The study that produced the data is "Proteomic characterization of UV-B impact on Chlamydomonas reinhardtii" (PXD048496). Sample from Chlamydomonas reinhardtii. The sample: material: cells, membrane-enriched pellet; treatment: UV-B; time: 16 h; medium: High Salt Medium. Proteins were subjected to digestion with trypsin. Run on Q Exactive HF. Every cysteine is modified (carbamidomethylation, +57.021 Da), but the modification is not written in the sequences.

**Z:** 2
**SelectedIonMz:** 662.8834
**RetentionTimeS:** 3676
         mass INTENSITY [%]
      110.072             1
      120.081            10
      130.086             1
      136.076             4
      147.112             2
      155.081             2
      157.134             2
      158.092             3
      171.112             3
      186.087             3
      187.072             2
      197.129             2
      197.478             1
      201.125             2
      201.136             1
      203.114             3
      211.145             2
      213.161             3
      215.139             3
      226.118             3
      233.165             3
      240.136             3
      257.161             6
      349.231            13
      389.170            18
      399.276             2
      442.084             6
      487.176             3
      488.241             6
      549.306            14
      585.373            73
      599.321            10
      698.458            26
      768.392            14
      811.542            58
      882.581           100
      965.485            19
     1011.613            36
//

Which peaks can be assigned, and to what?
y5 (585.373), y6 +I (698.458), y7 +L (811.542), y8 +A (882.581), y9 +E (1011.613), b3 +AGG (186.087), a3 (158.092), internal LS (201.125), internal IP (211.145)

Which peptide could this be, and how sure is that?
AGGQEALIPLLSR (prob. 99%)